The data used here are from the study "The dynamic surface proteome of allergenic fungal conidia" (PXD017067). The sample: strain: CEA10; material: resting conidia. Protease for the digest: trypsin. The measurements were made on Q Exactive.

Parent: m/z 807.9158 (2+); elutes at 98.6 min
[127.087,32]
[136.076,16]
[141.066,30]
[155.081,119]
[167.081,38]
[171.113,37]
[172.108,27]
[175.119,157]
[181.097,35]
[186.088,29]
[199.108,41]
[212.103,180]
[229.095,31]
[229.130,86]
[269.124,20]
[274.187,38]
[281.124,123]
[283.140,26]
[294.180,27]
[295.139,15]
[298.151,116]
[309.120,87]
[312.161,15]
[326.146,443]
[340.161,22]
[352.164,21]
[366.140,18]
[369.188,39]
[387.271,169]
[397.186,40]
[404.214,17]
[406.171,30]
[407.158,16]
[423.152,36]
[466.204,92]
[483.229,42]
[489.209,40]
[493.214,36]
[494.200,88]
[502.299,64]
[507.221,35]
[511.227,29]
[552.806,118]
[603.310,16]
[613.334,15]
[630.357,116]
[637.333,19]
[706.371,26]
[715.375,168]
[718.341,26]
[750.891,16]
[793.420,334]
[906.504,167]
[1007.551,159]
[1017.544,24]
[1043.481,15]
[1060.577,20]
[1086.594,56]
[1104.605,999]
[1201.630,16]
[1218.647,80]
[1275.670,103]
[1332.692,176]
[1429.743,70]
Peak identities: 175.119: y1 +R; 274.187: y2 +V; 1104.605: y9; 552.806: y9^2; 1218.647: y10 +N; 1429.743: y13 +GGP; 715.375: y13^2; 750.891: y14^2 +A; 186.088: b2 +NA; 397.186: b5 +GGP; 511.227: b6 +N; 1086.594: y9-H2O; 1201.630: y10-NH3; 706.371: y13-H2O^2; 493.214: b6-H2O; 494.200: b6-NH3; 369.188: a5; 483.229: a6; 212.103: internal GGP; 269.124: internal GPN; 283.140: internal AGGP; 326.146: internal GGPN
Hits:
1. NAGGPNILVDNEFVR, toss-up
2. NGAGPNILVDNEFVR, long shot
3. NGAPGNILVDNEFVR, long shot
These differ by one swap of neighbours.
Observed mass: 1613.817 Da